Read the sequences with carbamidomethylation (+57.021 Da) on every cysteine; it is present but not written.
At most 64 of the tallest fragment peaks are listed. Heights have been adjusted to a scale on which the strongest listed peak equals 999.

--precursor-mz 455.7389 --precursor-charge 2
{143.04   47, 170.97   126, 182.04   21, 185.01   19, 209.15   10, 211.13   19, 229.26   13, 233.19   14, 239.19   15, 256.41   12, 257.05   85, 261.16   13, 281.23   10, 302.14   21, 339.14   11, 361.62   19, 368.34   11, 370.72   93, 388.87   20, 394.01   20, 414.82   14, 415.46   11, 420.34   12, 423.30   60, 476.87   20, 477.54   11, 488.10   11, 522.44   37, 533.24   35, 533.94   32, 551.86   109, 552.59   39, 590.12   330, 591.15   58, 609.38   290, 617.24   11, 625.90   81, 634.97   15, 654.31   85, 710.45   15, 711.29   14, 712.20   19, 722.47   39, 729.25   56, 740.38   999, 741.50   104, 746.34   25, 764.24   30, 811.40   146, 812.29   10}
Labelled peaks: y_3 +FEK at 423.30, y_4 +V at 522.44, y_5 +S at 609.38, y_6 +M at 740.38, y_6^2 at 370.72, y_7 +A at 811.40, b_2 +VA at 170.97, b_3 +M at 302.14, b_7 at 764.24, y_6-18 at 722.47, b_7-18 at 746.34, a_2 at 143.04, y_6 iso1 at 741.50, y_7 iso1 at 812.29
Proposed sequence: VAMSVFEK (prob. 0.99)
Modifications: none | Calculated mass: 909.4630 Da | Mass error: +0.3 ppm | Explained intensity: 61% | Measured neutral mass: 909.463 Da

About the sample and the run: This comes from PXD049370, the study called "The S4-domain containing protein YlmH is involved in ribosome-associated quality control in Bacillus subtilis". Species sampled: Bacillus subtilis subsp. subtilis str. 168. Conditions of this sample: strain: 168; material: cells; medium: LB; extract: anti-FLAG affinity pull-down, in-gel tryptic digest. Proteolysis: trypsin. Data acquired on Q Exactive Plus. MS2 resolution: low (0.5 m/z tolerance).